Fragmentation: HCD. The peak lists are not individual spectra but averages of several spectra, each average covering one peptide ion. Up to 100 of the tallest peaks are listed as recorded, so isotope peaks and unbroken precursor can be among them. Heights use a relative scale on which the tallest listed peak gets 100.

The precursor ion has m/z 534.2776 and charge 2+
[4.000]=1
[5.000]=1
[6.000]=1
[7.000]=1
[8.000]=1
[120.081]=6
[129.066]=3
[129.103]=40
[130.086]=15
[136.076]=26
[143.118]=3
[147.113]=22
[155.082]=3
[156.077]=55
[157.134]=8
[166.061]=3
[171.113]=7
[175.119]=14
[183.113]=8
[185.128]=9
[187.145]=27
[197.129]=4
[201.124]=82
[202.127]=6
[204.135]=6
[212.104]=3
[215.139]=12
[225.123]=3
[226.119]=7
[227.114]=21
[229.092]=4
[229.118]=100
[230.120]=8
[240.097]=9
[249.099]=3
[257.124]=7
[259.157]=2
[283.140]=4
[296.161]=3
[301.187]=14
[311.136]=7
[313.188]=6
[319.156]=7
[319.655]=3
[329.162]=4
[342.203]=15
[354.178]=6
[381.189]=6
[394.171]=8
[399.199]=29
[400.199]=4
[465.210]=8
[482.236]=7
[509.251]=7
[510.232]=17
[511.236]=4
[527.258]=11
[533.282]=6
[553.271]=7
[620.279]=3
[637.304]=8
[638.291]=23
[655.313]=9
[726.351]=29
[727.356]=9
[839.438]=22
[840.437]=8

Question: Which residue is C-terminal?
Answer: It is histidine (H).

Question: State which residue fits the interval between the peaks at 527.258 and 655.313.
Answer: The spacing of 128.055 matches glutamine (Q), whose residue mass is 128.059.

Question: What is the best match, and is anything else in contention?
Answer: VELAQQATAH - confident, 99%

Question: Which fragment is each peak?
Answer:
- b2, 229.118
- a2, 201.124
- y1, 156.077
- y7, 726.351
- y4, 399.199
- y6-NH3, 638.291
- y8, 839.438
- y2, 227.114
- y5-NH3, 510.232
- b3, 342.203
- y5, 527.258
- y7+i, 727.356
- LA internal, 185.128
- y6, 655.313
- y6-H2O, 637.304
- y8+i, 840.437
- b2+i, 230.120
- LA-CO internal, 157.134
- y6-H2O²⁺, 319.156
- QQ internal, 257.124
- y5-H2O, 509.251
- y4-H2O, 381.189
- a2+i, 202.127
- LAQ internal, 313.188
- y5-NH3+i, 511.236
- y4+i, 400.199
- y6-H2O²⁺+i, 319.655